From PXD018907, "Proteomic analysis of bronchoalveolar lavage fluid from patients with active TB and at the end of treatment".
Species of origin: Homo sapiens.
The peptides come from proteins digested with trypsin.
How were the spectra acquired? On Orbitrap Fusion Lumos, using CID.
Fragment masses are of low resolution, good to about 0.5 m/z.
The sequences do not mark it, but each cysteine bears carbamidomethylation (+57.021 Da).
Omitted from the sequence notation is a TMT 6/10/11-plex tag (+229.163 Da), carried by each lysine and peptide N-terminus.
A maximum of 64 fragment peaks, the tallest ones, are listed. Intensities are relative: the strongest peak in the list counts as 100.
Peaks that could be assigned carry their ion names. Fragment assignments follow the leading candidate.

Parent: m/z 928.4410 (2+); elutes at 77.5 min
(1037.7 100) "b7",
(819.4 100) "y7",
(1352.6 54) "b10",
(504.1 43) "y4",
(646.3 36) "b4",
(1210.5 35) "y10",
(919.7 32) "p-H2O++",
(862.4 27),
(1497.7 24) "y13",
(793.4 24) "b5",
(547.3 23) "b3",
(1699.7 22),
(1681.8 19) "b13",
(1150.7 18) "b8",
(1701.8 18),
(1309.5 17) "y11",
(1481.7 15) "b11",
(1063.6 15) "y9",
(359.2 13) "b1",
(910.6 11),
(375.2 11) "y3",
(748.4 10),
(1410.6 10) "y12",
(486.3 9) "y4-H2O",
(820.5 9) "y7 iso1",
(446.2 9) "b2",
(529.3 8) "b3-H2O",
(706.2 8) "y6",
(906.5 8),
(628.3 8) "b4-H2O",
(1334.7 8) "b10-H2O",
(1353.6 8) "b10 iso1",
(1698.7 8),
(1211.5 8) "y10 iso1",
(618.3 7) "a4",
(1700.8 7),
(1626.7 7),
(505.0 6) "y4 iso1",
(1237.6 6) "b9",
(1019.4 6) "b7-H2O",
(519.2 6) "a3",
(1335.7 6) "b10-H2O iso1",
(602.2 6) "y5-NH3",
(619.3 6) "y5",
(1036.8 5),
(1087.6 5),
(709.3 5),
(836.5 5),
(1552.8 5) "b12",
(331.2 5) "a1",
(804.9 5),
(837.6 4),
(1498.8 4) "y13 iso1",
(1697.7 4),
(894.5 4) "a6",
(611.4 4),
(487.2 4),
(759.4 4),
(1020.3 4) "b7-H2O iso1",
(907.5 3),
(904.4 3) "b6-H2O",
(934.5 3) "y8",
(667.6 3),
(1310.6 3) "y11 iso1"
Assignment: ESTVFEDLSDEAER
Certainty: very high, 99%
Modifications: only the fixed ones
Chemical formula: C75[13C]4H123N18[15N]O32
Error: -0.6 ppm
Explained intensity: 81%
Species: Homo sapiens